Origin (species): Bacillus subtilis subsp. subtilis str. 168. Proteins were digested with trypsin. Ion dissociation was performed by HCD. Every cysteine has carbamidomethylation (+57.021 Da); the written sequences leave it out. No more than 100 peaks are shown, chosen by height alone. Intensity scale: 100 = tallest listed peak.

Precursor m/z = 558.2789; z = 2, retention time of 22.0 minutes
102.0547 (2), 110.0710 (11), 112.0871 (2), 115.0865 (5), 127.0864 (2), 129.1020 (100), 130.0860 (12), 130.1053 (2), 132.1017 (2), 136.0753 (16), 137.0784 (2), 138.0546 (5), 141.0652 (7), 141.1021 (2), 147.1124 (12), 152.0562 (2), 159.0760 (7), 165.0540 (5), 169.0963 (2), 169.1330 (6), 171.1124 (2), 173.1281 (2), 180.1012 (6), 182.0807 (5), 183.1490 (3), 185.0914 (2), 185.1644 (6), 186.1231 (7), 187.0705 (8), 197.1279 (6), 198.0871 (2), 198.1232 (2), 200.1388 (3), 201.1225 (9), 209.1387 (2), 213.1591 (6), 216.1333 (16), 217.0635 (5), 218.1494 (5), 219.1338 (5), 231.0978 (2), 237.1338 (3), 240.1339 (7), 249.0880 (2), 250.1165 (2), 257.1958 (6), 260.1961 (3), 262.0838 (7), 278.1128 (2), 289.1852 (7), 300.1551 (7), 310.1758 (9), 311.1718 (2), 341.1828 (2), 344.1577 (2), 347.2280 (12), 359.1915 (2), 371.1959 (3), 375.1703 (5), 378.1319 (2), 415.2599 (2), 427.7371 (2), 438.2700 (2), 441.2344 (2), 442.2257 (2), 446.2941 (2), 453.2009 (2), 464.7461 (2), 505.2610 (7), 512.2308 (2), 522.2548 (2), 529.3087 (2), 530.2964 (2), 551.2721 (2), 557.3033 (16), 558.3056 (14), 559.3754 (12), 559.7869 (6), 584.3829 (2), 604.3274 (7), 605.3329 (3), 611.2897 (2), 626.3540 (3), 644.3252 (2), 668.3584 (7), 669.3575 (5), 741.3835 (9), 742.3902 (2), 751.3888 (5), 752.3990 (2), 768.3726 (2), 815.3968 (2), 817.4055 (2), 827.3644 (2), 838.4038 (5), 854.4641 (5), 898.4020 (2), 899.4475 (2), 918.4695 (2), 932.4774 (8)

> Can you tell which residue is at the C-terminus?
Residue: lysine (K).

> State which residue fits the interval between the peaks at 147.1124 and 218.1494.
The separation is 71.0370, consistent with alanine (A) at residue mass 71.0371.

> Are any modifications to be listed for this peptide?
Yes, it is modified: oxidation on M1.

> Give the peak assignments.
y1 147.11, y2 218.15, y3 289.19, y5 505.26, y6 604.33, y7 741.38, y7^2 371.20, y8 854.46, y8^2 427.74, b2 262.08, b3 375.17, b4 512.23, b5 611.29, b7 827.36, b8 898.40, y1-18 129.10, y1-17 130.09, y2-18 200.14, y2-17 201.12, b2-64 198.09, b3-64 311.17, immonium H 110.07, y1-18 M+1 130.11, y6 M+1 605.33, y7 M+1 742.39

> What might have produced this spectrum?
M(ox)NIHVTDAAK
Reliability: confident

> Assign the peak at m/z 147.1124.
At m/z 147.1124: y1, corresponding to the last residue (K), charge 1+.